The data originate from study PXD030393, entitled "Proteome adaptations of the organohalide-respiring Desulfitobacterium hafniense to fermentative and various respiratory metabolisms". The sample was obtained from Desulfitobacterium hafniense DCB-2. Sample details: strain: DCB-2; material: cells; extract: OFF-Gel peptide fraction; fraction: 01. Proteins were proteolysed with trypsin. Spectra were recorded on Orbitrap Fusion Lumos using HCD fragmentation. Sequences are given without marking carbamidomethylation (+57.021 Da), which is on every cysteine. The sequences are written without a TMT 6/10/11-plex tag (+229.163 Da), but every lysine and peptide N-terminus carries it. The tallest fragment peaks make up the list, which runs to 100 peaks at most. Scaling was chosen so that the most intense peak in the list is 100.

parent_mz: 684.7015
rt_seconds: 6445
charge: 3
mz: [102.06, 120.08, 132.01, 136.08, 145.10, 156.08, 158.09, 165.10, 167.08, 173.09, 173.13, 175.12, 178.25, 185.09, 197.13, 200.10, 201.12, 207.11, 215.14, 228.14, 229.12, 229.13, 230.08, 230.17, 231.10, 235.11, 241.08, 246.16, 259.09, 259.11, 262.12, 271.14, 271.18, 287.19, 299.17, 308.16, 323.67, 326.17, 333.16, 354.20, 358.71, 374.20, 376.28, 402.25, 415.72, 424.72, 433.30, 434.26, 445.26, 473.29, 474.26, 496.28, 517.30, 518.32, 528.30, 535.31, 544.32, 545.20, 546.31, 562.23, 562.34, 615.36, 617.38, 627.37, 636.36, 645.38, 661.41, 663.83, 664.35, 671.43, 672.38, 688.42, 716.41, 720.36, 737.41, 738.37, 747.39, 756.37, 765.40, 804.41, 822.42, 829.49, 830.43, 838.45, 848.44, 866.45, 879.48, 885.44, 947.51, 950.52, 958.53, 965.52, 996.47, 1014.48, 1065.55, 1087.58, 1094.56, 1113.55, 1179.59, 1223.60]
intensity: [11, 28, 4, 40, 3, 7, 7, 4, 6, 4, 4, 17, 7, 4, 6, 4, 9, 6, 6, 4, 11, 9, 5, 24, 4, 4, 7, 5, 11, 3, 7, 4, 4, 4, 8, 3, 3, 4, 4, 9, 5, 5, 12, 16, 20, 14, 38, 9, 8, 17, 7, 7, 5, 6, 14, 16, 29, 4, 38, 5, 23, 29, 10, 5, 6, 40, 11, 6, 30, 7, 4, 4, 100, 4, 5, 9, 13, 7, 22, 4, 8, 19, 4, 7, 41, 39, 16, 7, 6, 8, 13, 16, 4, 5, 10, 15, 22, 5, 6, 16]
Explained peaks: 175.12 -> y1 +R; 246.16 -> y2 +A; 402.25 -> y4 +GV; 473.29 -> y5 +A; 544.32 -> y6 +A; 615.36 -> y7 +A; 716.41 -> y8 +T; 829.49 -> y9 +I; 958.53 -> y10 +E; 1087.58 -> y11 +E; 287.19 -> b1 +G; 434.26 -> b2 +F; 535.31 -> b3 +T; 664.35 -> b4 +E; 765.40 -> b5 +T; 866.45 -> b6 +T; 965.52 -> b7 +V; 1094.56 -> b8 +E; 1223.60 -> b9 +E; 158.09 -> y1-NH3; 229.13 -> y2-NH3; 517.30 -> b3-H2O; 747.39 -> b5-H2O; 848.44 -> b6-H2O; 947.51 -> b7-H2O; 636.36 -> a4; 737.41 -> a5; 838.45 -> a6; 145.10 -> int. TA-CO; 173.09 -> int. TA; 173.13 -> int. TV-CO; 197.13 -> int. IT-H2O; 200.10 -> int. AAG; 201.12 -> int. TV; 215.14 -> int. IT; 228.14 -> int. AGV; 229.12 -> int. VE; 231.10 -> int. TE; 241.08 -> int. EE-H2O; 259.09 -> int. EE; 271.14 -> int. AAAG; 299.17 -> int. AAGV; 102.06 -> imm. E; 120.08 -> imm. F; 230.17 -> tag ion
Hits:
* GFTETTVEEITAAAGVAR | firm
Modified residues: only the fixed ones
Formula: C86[13C]4H147N22[15N]O31
Theoretical neutral mass: 2051.0738 Da
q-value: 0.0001
Protein match: Transcriptional regulator, TetR family (Dhaf_4242, B8FUH9)
Taxon: Desulfitobacterium hafniense
Observed mass: 2051.083 Da